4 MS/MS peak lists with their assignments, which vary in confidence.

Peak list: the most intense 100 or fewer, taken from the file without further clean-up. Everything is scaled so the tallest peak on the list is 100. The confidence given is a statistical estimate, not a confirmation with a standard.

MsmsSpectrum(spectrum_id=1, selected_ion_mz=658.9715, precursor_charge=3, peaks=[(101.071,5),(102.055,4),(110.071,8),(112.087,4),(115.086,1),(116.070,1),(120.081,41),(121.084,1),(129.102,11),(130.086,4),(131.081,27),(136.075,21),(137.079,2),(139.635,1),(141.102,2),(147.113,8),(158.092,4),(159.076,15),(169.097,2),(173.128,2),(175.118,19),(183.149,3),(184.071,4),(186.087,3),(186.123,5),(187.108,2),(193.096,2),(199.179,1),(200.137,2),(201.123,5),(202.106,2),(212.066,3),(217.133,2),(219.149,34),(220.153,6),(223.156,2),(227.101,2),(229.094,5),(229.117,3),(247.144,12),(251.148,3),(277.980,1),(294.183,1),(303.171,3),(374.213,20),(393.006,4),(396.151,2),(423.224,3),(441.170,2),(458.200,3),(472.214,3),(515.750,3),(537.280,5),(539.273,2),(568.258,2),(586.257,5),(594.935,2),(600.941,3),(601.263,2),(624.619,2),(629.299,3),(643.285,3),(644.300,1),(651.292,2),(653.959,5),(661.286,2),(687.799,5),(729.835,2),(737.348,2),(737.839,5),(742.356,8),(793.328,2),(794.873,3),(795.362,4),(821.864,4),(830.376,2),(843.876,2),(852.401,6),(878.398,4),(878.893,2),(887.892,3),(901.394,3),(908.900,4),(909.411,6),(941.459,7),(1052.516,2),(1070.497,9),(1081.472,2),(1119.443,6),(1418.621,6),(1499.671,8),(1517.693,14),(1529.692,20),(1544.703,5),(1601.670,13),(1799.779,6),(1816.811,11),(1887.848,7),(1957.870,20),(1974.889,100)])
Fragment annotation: no assignments
Possible sequences: unassigned

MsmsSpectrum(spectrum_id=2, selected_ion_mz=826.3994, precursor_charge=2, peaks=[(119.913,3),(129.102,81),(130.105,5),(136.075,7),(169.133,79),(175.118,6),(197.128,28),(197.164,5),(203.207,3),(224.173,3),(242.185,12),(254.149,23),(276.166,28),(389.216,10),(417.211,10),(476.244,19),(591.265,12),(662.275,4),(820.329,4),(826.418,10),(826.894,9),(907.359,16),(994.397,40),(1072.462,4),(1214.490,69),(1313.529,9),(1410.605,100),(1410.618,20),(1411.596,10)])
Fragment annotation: no assignments
Possible sequences: not identified

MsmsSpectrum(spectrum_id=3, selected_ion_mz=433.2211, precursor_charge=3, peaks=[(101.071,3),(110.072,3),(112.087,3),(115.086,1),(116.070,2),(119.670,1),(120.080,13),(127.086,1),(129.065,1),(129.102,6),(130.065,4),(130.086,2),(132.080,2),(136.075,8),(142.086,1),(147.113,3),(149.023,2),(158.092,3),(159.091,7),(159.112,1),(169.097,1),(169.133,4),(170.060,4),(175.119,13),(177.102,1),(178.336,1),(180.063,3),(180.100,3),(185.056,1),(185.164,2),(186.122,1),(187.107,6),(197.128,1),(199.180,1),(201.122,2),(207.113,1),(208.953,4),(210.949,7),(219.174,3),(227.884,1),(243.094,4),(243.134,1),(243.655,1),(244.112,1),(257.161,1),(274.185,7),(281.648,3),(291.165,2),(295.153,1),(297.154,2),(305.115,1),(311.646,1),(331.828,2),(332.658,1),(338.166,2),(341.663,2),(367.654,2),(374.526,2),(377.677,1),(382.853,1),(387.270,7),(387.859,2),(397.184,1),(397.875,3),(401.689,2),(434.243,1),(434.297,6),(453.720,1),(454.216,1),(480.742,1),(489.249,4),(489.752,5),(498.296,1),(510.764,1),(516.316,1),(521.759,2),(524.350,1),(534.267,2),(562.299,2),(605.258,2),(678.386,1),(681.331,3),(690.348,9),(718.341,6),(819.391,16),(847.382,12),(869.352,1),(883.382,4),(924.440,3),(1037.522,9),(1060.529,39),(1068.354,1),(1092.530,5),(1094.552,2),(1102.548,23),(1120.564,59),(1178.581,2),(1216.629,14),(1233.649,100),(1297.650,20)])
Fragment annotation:
- 175.119: y1+
- 274.185: y2+
- 387.270: y3+
- 341.663: y5++
- 924.440: y7+
- 1037.522: y8+
- 158.092: y1-NH3+
- 257.161: y2-NH3+
- 332.658: y5-H2O++
- 397.184: y6-H2O++
- 453.720: y7-H2O++
- 454.216: y7-NH3++
- 1120.564: y9-CH4SO+
- 197.128: b2-CH4SO+
- 847.382: b7-CH4SO+
- 1297.650: precursor+
- 101.071: immonium Q
- 112.087: immonium R-NH3
Possible sequences:
#1 IM(ox)ILEQELVR with a calcium ion in place of two protons (+37.947 Da); the site is not settled 0.40

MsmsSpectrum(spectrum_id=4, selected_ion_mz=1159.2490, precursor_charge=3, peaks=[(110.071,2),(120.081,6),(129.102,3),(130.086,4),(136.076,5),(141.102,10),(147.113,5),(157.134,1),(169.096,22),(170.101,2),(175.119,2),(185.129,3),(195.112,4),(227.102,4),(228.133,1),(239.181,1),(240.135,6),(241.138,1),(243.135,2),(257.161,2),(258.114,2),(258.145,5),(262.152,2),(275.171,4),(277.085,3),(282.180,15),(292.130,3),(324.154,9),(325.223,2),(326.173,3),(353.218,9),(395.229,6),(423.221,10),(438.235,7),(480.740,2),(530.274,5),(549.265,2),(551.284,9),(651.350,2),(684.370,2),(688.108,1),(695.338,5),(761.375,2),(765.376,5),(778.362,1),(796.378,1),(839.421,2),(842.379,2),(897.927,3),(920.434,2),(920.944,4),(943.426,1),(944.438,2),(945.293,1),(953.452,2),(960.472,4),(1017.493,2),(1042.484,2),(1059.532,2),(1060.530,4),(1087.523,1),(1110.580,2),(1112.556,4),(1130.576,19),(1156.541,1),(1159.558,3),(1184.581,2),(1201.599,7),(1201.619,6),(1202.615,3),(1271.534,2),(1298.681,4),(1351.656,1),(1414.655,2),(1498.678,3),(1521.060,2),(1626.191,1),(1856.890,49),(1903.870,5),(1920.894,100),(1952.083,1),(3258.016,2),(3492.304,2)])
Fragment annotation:
- 147.113: y1+
- 275.171: y2+
- 438.235: y3+
- 695.338: y5+
- 842.379: y6+
- 1156.541: y9+
- 1498.678: y12+
- 1920.894: y16+
- 185.129: b2+
- 1060.530: b10+
- 129.102: y1-H2O+
- 130.086: y1-NH3+
- 257.161: y2-H2O+
- 258.145: y2-NH3+
- 549.265: y4-NH3+
- 1903.870: y16-NH3+
- 796.378: b8-H2O+
- 944.438: b9-NH3+
- 1184.581: b12-H2O+
- 157.134: a2+
- 240.135: internal AAP
- 282.180: internal PAL
- 324.154: internal PPE
- 326.173: internal PEV
- 353.218: internal APAL
- 551.284: internal PPEVQ
- 120.081: immonium F
- 136.076: immonium Y
- 241.138: internal AAP isotope
Possible sequences:
#1 LAGDSQLEFVAAPALAPPEVQVDSNLM(ox)EQYQK with an M+1 precursor 0.90
Explained intensity: 50%
Cleavages seen: 10 of 31
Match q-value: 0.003
Source protein: GTP-binding nuclear protein (DASC09_001290, A0AAV5QEN7)

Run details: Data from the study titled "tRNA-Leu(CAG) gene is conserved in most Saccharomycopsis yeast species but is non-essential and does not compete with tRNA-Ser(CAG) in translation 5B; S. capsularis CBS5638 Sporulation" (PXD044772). Source organism: Saccharomycopsis capsularis. Digestion of the proteins employed trypsin. Source instrument: Q Exactive. Fragment peaks have been charge-reduced to 1+ wherever their charge could be determined.